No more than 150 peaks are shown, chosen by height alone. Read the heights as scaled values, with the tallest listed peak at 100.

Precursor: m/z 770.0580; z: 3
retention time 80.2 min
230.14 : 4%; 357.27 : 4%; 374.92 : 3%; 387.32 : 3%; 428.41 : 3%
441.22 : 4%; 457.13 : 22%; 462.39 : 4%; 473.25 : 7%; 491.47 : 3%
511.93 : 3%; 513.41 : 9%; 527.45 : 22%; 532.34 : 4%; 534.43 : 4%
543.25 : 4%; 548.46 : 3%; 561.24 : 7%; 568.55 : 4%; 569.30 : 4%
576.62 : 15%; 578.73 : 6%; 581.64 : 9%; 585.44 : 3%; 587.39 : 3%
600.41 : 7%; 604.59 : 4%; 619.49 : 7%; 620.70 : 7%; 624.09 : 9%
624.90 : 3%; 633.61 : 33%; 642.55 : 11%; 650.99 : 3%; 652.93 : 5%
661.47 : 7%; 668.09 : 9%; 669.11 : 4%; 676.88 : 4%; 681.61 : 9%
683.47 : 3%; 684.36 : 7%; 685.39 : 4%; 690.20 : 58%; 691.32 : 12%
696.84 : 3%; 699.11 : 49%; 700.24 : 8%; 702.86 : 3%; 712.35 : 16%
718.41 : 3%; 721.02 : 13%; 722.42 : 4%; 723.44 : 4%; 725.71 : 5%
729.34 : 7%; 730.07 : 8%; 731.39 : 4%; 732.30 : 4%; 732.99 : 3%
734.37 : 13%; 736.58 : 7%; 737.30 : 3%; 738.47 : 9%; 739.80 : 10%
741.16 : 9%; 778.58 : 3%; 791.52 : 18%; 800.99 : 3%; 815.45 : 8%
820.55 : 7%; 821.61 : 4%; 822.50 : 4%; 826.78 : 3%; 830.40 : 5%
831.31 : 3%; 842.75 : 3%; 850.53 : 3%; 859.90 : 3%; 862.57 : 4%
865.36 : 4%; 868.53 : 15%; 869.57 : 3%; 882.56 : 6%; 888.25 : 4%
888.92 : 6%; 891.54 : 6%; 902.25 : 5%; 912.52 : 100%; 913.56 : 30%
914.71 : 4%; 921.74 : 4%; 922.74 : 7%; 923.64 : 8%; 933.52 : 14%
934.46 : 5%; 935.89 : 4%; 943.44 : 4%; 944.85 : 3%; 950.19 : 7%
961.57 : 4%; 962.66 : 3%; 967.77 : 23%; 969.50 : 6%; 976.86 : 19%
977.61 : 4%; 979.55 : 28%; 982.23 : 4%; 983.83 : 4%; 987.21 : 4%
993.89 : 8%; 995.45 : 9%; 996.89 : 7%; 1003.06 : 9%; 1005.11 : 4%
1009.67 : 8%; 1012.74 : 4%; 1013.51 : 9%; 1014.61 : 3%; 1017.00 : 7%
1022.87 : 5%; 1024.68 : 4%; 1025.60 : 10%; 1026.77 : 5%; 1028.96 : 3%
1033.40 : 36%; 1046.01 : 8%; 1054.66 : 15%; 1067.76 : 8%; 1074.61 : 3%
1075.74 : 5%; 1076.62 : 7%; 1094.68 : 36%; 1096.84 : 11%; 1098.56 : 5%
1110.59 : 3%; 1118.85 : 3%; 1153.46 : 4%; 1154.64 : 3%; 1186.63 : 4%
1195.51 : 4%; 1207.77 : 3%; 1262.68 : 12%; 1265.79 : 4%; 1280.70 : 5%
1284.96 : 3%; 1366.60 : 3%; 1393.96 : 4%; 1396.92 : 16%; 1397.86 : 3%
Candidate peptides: {"SITC(cam)IHGVWTQLPQC(cam)VAID(-h2o)K": 0.65, "other": 0.35}
Interpreted peaks:
357.27,y3
428.41,y4
527.45,y5
815.45,y7
912.52,y8
1025.60,y9
513.41,y9++
721.02,y12++
741.16,y19+++
462.39,b4
712.35,b6
868.53,b8
642.55,b11++
1396.92,b12
699.11,b12++
976.86,b17++
1033.40,b18++
850.53,b8-H2O
633.61,b11-H2O++
690.20,b12-H2O++
738.47,b13-H2O++
967.77,b17-H2O++
1054.66,b9 or y18++
869.57,b8 isotope
913.56,y8 isotope
1026.77,y9 isotope
1397.86,b12 isotope

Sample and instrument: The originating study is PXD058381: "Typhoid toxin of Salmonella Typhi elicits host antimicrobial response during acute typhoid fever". Source organism: Homo sapiens. Plasma proteomics of human participants challenged with wild-type toxigenic or toxin-negative Salmonella Typhi, compared with uninfected baseline samples. The study asks which host proteins are released in response to typhoid toxin during bacteraemia. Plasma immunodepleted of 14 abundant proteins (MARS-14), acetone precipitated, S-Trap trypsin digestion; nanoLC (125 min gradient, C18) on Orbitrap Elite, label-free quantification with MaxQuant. Sample conditions: material: blood plasma, immunodepleted of 14 abundant proteins. The protease here was trypsin. These are CID spectra acquired on LTQ Orbitrap Elite. Fragment tolerance: 0.5 m/z.